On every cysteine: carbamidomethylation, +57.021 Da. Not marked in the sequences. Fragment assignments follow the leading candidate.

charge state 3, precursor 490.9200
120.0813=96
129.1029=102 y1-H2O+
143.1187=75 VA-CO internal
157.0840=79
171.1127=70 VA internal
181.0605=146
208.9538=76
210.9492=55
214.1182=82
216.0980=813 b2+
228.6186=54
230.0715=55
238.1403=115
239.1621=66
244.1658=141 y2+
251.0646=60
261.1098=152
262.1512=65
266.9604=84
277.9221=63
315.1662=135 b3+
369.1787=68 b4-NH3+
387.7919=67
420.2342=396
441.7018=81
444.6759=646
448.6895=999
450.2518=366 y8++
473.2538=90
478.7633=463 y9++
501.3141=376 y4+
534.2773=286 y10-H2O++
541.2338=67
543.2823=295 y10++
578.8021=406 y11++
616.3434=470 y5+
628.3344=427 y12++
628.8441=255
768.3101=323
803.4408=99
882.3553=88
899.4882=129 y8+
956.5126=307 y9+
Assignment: SQVAEGPSVDTRPK, 90%
Elemental formula: C61H103N19O23
Precursor mass error: -6.3 ppm
Explained intensity: 53%
Bonds covered: 8 of 13
Taxon: Homo sapiens

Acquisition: Organism: Homo sapiens. Fragmented by HCD.